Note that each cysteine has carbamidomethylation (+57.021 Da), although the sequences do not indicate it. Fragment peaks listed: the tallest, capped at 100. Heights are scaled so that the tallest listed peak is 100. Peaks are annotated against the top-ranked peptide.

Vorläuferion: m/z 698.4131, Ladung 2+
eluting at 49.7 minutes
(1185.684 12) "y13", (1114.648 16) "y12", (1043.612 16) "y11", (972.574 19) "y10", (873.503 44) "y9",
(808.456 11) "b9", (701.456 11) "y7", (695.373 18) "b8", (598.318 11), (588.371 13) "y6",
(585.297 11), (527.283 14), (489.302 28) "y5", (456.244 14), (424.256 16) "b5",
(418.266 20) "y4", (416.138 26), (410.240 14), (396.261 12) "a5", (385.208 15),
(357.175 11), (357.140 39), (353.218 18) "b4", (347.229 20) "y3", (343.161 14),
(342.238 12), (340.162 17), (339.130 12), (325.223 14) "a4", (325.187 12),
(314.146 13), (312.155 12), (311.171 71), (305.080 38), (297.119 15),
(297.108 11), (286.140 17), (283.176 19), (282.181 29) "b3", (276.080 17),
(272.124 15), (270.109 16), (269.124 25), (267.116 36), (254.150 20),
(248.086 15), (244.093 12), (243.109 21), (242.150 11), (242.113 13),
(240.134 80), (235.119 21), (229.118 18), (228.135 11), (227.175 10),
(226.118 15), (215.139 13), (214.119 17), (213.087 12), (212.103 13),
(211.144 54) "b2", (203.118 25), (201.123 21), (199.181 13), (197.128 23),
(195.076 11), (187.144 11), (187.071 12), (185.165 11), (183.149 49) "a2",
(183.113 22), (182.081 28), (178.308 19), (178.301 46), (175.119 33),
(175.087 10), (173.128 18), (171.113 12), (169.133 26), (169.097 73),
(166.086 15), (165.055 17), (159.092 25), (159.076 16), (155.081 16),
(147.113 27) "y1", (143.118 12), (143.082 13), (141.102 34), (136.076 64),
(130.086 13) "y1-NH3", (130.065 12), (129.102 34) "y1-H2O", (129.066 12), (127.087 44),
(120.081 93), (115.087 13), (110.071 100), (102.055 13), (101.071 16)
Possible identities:
1. LPAAAVGDIVAATVK [99%]
Calculated mass: 1394.8133 Da; Error: -1.2 ppm; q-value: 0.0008; Precursor neutral mass: 1394.812 Da

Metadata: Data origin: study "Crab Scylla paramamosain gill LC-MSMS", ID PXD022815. The sample was prepared from Scylla paramamosain. The protein sample was treated with trypsin for digestion. Spectra were recorded on Orbitrap Fusion Lumos using HCD fragmentation.